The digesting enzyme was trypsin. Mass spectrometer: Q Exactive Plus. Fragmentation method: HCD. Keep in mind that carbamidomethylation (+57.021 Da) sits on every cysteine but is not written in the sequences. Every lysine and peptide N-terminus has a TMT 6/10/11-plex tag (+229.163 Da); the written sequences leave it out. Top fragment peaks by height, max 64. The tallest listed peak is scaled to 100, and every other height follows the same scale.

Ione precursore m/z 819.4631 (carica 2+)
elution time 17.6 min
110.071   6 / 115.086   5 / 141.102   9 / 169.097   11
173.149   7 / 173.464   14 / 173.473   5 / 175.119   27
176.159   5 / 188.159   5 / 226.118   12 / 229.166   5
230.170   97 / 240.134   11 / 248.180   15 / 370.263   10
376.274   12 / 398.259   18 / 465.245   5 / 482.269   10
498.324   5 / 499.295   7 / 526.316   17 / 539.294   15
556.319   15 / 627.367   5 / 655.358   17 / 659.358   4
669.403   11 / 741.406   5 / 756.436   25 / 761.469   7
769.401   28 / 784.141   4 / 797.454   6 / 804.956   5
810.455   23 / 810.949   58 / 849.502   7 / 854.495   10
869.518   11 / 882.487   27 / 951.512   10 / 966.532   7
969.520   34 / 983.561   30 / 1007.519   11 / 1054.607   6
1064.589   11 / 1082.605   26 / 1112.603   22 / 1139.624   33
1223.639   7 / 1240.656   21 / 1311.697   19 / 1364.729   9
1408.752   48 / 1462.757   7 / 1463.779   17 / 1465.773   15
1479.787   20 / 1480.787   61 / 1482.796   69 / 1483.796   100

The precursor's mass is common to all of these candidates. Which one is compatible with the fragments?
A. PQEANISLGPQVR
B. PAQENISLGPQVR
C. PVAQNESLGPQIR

PAQENISLGPQVR (B). Match counts for b and y ions: 17 for A, 19 for B and 3 for C.

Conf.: 99%
Marked peaks: {"175.119": "y1", "226.118": "int(PQ)", "230.170": "whole tag", "370.263": "a2", "398.259": "b2", "482.269": "y4-NH3", "498.324": "a3", "499.295": "y4", "526.316": "b3", "539.294": "y5-NH3", "556.319": "y5", "627.367": "a4", "655.358": "b4", "669.403": "y6", "741.406": "a5", "756.436": "y7", "769.401": "b5", "810.455": "p-H2O^2", "810.949": "p-NH3^2", "854.495": "a6", "869.518": "y8", "882.487": "b6", "951.512": "b7-H2O", "966.532": "y9-NH3", "969.520": "b7", "983.561": "y9", "1054.607": "a8", "1064.589": "b8-H2O", "1082.605": "b8", "1112.603": "y10", "1139.624": "b9", "1223.639": "y11-NH3", "1240.656": "y11", "1311.697": "y12", "1364.729": "b11"}